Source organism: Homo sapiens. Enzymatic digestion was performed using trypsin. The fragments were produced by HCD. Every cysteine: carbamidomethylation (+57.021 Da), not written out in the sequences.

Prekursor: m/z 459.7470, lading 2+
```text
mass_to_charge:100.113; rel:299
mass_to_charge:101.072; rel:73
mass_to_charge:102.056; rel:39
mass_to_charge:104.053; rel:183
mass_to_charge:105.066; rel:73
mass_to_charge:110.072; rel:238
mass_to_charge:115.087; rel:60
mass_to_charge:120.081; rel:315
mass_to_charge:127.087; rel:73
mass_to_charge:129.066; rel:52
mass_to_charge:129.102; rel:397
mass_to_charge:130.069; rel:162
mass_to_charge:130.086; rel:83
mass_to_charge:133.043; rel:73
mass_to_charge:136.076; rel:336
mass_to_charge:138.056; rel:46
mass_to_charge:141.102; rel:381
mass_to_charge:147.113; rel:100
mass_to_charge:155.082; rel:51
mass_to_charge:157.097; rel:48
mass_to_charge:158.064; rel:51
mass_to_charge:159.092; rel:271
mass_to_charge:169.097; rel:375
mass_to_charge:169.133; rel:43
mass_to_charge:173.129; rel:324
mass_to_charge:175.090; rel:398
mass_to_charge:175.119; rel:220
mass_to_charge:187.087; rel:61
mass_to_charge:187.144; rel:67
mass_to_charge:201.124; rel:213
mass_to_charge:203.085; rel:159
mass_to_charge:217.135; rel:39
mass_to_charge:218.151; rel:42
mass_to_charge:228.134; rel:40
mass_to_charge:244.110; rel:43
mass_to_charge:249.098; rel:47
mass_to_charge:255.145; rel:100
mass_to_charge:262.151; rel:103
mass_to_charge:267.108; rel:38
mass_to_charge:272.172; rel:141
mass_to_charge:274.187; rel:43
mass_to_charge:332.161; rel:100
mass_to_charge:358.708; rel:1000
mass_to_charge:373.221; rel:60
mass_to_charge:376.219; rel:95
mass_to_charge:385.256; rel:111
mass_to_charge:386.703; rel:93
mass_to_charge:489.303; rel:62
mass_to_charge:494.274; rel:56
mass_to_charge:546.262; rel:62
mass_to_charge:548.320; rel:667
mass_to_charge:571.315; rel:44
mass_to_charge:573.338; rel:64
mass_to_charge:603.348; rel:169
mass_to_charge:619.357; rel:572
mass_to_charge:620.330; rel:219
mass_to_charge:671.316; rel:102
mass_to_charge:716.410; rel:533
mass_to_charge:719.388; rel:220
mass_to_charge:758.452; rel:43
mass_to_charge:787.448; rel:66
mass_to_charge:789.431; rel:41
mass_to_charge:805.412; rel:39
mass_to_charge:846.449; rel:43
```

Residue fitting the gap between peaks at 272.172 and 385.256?
With a residue mass of 113.084, leucine or isoleucine (L/I) matches the gap of 113.084.

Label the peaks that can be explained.
y1	175.119
y2	272.172
y3	385.256
y4	548.320
y5	619.357
y6	716.410
y6^2	358.708
y7	787.448
b2	203.085
y2-17	255.145
a2	175.090
internal AP-28	141.102
internal AP	169.097
internal PAY	332.161
immonium M	104.053
immonium Y	136.076

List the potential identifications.
MAPAYLPR
Confidence: high

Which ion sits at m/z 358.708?
Ion: y6^2. m/z: 358.708. Corresponds to the last 6 residues (PAYLPR), charge 2+.